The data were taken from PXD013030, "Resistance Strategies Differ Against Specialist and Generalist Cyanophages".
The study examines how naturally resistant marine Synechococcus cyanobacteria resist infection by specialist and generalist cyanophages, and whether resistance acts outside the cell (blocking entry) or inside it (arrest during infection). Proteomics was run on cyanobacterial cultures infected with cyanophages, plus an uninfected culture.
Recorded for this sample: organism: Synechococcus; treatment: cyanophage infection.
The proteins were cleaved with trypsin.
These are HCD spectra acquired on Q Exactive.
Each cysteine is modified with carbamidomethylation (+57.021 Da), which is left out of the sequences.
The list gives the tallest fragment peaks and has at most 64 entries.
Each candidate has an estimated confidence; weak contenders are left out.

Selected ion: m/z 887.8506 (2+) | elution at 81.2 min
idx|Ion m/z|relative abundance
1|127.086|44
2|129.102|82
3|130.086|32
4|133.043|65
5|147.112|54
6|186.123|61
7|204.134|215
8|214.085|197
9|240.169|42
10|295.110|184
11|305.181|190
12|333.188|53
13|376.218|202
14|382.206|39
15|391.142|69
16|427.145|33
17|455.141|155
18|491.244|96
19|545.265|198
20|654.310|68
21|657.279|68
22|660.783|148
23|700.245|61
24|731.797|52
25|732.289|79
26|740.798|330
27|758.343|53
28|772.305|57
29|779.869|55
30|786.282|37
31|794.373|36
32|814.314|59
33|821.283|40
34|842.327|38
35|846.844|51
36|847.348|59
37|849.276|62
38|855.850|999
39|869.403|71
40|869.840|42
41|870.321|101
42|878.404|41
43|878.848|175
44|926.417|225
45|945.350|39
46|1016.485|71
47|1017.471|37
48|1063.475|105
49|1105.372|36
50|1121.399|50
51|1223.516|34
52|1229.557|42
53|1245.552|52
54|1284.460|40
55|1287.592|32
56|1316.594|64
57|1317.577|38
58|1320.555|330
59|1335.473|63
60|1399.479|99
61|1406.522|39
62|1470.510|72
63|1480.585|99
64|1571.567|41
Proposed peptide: FM[Oxidation]CPCHGSQYDATGK
Certainty: 0.99
Mods: oxidation on M2
Chemical formula: C73H107N21O25S3
Calculated monoisotopic mass: 1773.6909 Da
Error: -2.4 ppm
Share of listed intensity explained: 74%
Cleavages seen: 13 of 14
Stretches of unproven order: S8-Q9
Explained peaks:
* 147.11 = y1 +K
* 204.13 = y2 +G
* 305.18 = y3 +T
* 376.22 = y4 +A
* 491.24 = y5 +D
* 654.31 = y6 +Y
* 869.40 = y8 +SQ
* 926.42 = y9 +G
* 1063.48 = y10 +H
* 1223.52 = y11 +C
* 1320.56 = y12 +P
* 660.78 = y12++
* 1480.59 = y13 +C
* 740.80 = y13++
* 814.31 = y14++ +M[Oxidation]
* 295.11 = b2 +FM[Oxidation]
* 455.14 = b3 +C
* 849.28 = b6 +PCH
* 1121.40 = b9 +GSQ
* 1284.46 = b10 +Y
* 1399.48 = b11 +D
* 700.25 = b11++
* 1470.51 = b12 +A
* 1571.57 = b13 +T
* 786.28 = b13++
* 129.10 = y1-H2O
* 130.09 = y1-NH3
* 186.12 = y2-H2O
* 731.80 = y13-H2O++
* 732.29 = y13-NH3++
* 391.14 = b3-CH4SO
* 1406.52 = b12-CH4SO
* 427.15 = a3
* 821.28 = a6
* 855.85 = precursor-CH4SO++
* 878.85 = precursor-H2O++
* 133.04 = Imm-C(cam)